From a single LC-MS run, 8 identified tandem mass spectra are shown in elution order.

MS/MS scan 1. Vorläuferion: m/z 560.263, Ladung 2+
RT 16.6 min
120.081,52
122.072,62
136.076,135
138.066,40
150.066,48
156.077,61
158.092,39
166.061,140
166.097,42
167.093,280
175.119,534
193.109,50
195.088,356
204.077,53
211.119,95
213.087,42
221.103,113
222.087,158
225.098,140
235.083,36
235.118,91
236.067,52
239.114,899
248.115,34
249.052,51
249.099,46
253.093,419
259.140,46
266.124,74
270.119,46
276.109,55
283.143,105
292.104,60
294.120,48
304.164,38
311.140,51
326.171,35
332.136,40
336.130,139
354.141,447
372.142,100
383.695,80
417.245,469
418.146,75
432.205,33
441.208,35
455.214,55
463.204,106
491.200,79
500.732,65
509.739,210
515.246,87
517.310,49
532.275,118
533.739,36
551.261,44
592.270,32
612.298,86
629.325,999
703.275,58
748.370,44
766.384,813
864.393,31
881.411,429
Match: THDHPDLER
ID confidence: 99%
Chemical formula: C46H70N16O17
Monoisotopic mass: 1118.5105 Da
Source protein: Ribonuclease R (rnr, A0A918PU00)
Order not shown by the fragments: none
Peak annotations: 629.33 y5 | 239.11 b2 | 766.38 y6 | 175.12 y1 | 417.25 y3 | 354.14 b3 | 881.41 y7 | 253.09 internal-HD | 509.74 y8^2+ | 225.10 internal-HD-CO | 336.13 b3-H2O | 532.28 y4 | 221.10 b2-H2O | 463.20 a4 | 211.12 a2 | 235.12 internal-HP | 515.25 y4-NH3 | 612.30 y5-NH3 | 383.70 y6^2+ | 491.20 b4 | 500.73 y8-H2O^2+ | 703.28 b6 | 455.21 internal-PDLE | 551.26 p-H2O^2+ | 748.37 y6-H2O | 213.09 internal-PD | 158.09 y1-NH3 | 304.16 y2 | 326.17 internal-PDL | 441.21 y7^2+ | 432.21 y7-H2O^2+

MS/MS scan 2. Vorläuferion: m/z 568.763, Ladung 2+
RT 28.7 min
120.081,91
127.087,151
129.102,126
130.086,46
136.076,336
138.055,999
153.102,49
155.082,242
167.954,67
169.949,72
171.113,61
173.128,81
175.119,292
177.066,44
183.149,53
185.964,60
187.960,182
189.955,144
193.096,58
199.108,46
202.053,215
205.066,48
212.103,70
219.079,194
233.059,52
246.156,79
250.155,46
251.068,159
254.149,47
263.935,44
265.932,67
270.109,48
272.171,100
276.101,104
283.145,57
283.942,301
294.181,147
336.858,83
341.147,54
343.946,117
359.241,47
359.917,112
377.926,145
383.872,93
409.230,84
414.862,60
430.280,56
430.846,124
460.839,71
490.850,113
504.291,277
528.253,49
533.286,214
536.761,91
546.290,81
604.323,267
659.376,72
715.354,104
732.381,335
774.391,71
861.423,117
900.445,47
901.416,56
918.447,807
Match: AM[+15.9949]GEQACALAR
ID confidence: 90%
Source protein: Propionyl-CoA carboxylase alpha chain, mitochondrial (PTSG_01139, F2U0X4)
Peak annotations: 918.45 y9 | 732.38 y7 | 175.12 y1 | 604.32 y6 | 155.08 b2-CH4SO | 533.29 y5 | 219.08 b2 | 861.42 y8 | 715.35 y7-NH3 | 276.10 b3 | 536.76 p-CH4SO^2+ | 246.16 y2 | 212.10 b3-CH4SO | 430.28 y4 | 901.42 y9-NH3 | 341.15 b4-CH4SO | 359.24 y3

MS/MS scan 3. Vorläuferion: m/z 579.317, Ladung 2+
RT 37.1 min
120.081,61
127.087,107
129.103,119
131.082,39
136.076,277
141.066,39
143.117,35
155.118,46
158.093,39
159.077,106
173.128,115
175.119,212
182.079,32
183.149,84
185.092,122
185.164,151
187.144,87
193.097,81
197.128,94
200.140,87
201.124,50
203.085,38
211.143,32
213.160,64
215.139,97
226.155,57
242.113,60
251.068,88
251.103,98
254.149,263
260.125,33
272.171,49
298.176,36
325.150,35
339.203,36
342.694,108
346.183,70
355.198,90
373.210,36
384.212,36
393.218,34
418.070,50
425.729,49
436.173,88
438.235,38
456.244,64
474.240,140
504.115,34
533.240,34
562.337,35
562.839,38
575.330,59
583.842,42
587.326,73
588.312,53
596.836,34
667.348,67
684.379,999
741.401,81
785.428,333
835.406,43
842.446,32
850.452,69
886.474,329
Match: GTLTTPIQGNR
ID confidence: 99%
Chemical formula: C48H84N16O17
Monoisotopic mass: 1156.6200 Da
Order not shown by the fragments: G1-T2, G9-N10
Peak annotations: 785.43 y7 | 886.47 y8 | 254.15 b3-H2O | 175.12 y1 | 474.24 y4 | 342.69 y6^2+ | 159.08 b2 | 215.14 internal-TL | 197.13 internal-TL-H2O | 355.20 b4-H2O | 187.14 internal-TL-CO | 183.15 internal-PI-CO | 587.33 y5 | 346.18 y3 | 667.35 y6-NH3 | 456.24 b5-H2O | 141.07 b2-H2O | 158.09 y1-NH3 | 131.08 a2 | 384.21 y7-H2O^2+ | 373.21 b4 | 339.20 internal-PIQ | 393.22 y7^2+ | 211.14 internal-PI

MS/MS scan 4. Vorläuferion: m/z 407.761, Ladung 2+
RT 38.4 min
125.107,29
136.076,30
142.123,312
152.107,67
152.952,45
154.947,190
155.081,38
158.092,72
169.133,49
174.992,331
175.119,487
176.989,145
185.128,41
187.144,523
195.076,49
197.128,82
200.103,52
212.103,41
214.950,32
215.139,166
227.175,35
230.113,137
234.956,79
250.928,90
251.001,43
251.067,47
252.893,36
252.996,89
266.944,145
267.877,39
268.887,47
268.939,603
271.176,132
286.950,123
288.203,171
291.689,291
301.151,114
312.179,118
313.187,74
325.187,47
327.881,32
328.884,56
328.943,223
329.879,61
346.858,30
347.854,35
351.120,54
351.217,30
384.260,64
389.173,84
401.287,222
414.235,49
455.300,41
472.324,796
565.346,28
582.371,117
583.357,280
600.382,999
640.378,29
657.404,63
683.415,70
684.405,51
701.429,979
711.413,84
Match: ITQALLR
ID confidence: 95%
Chemical formula: C36H67N11O10
Monoisotopic mass: 813.5072 Da
Order not shown by the fragments: none
Peak annotations: 600.38 y5 | 701.43 y6 | 472.32 y4 | 187.14 a2 | 175.12 y1 | 583.36 y5-NH3 | 401.29 y3 | 288.20 y2 | 215.14 b2 | 230.11 internal-TQ | 271.18 y2-NH3 | 301.15 internal-TQA | 197.13 b2-H2O | 313.19 internal-QAL | 158.09 y1-NH3 | 683.42 y6-H2O | 384.26 y3-NH3 | 200.10 internal-QA | 684.41 y6-NH3 | 414.24 b4 | 325.19 b3-H2O | 212.10 internal-TQ-H2O | 455.30 y4-NH3 | 185.13 internal-AL | 227.18 internal-LL | 351.22 y6^2+

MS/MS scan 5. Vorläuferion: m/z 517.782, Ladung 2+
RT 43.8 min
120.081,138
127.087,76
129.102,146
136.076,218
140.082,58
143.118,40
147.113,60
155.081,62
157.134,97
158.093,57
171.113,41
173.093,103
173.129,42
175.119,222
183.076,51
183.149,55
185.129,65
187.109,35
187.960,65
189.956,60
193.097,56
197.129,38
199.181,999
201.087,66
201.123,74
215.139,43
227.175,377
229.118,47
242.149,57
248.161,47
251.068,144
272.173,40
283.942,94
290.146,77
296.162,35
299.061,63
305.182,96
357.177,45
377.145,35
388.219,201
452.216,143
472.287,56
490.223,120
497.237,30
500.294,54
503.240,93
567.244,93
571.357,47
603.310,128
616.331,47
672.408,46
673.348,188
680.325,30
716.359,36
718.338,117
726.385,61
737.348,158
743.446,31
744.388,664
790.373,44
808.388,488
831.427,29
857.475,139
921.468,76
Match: ILAGLDM[+15.9949]GTK
ID confidence: 99%
Chemical formula: C44H79N11O15S
Monoisotopic mass: 1033.5478 Da
Source protein: Ferrichrome-iron receptor (GCM10007049_27010, A0A918UT74)
Order not shown by the fragments: none
Peak annotations: 199.18 a2 | 744.39 y8-CH4SO | 808.39 y8 | 227.18 b2 | 388.22 y4-CH4SO | 673.35 y7-CH4SO | 737.35 y7 | 129.10 y1-H2O | 452.22 y4 | 857.48 y9-CH4SO | 305.18 y3 | 567.24 y5 | 921.47 y9 | 147.11 y1 | 242.15 internal-LAG | 616.33 y6-CH4SO | 248.16 y2 | 357.18 internal-AGLD | 790.37 y8-H2O | 680.33 y6

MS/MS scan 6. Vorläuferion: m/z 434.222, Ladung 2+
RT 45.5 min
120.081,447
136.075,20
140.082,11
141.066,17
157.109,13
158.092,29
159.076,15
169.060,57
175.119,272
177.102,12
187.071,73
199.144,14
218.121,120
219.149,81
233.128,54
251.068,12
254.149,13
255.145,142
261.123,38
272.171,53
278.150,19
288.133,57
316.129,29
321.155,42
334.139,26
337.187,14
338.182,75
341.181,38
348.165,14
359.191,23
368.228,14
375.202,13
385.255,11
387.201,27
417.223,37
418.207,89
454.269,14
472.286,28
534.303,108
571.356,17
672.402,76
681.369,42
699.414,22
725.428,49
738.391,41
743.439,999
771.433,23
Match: EGFVPYR
ID confidence: 99%
Chemical formula: C41H58N10O11
Monoisotopic mass: 866.4287 Da
Source protein: CRISPR associated protein Cas6 C-terminal domain-containing protein (GCM10007049_18120, A0A918PY07)
Order not shown by the fragments: V4-P5
Peak annotations: 120.08 immonium F | 175.12 y1 | 534.30 y4 | 418.21 y3-NH3 | 338.18 y2 | 187.07 b2 | 169.06 b2-H2O | 681.37 y5 | 321.16 y2-NH3 | 738.39 y6 | 417.22 y3-H2O | 158.09 y1-NH3 | 316.13 b3-H2O | 334.14 b3 | 136.08 immonium Y | 159.08 a2 | 157.11 y1-H2O

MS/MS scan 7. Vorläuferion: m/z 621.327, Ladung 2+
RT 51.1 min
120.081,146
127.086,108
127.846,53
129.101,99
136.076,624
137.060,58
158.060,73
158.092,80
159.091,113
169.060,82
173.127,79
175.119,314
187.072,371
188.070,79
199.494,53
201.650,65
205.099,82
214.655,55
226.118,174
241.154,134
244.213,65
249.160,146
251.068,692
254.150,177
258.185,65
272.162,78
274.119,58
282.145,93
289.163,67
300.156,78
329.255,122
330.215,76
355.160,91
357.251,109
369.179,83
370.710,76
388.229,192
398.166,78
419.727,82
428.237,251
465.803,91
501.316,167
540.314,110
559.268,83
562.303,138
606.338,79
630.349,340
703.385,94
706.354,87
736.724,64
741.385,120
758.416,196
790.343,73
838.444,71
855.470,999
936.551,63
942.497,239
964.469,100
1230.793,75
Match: EGLSPQEIVNR
ID confidence: 99%
Chemical formula: C52H88N16O19
Monoisotopic mass: 1240.6412 Da
Source protein: Methionine--tRNA ligase (metG, A0A918PZI8)
Order not shown by the fragments: E1-G2, Q6-E7
Peak annotations: 855.47 y7 | 187.07 b2 | 175.12 y1 | 428.24 y7^2+ | 942.50 y8 | 758.42 y6 | 388.23 y3 | 226.12 internal-PQ | 501.32 y4 | 741.39 y6-NH3 | 282.15 b3-H2O | 355.16 internal-PQE | 369.18 b4-H2O | 169.06 b2-H2O | 419.73 y7-NH3^2+ | 158.09 y1-NH3 | 272.16 a3 | 300.16 b3 | 370.71 y6-H2O^2+ | 838.44 y7-NH3 | 289.16 y2

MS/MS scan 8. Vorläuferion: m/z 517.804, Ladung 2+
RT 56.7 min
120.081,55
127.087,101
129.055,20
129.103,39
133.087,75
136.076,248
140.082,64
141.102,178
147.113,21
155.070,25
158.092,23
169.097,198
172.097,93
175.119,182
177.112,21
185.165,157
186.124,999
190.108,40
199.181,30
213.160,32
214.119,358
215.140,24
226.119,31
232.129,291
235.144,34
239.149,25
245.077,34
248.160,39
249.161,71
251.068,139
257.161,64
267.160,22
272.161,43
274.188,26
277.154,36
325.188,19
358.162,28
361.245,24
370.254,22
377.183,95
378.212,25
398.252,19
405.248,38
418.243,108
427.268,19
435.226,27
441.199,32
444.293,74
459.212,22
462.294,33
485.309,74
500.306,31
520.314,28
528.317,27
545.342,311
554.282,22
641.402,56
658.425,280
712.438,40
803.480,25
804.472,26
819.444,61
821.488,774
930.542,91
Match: NVYLTGIVR
ID confidence: 99%
Chemical formula: C47H79N13O13
Monoisotopic mass: 1033.5920 Da
Order not shown by the fragments: N1-V2, G6-I7
Peak annotations: 186.12 a2 | 821.49 y7 | 214.12 b2 | 545.34 y5 | 658.43 y6 | 136.08 immonium Y | 175.12 y1 | 185.17 internal-IV-CO | 377.18 b3 | 444.29 y4 | 249.16 internal-YL-CO | 257.16 y2-NH3 | 641.40 y6-NH3 | 272.16 internal-LTG | 277.15 internal-YL | 213.16 internal-IV | 435.23 internal-YLTG | 528.32 y5-NH3 | 274.19 y2 | 803.48 y7-H2O | 215.14 internal-LT | 158.09 y1-NH3 | 427.27 y4-NH3

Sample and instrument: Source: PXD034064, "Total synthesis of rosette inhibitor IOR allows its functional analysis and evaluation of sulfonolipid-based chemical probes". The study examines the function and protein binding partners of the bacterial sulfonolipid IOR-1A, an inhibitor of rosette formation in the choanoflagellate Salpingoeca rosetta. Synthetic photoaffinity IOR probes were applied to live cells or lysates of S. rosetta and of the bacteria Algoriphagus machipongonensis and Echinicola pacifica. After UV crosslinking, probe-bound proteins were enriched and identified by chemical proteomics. enzyme=trypsin.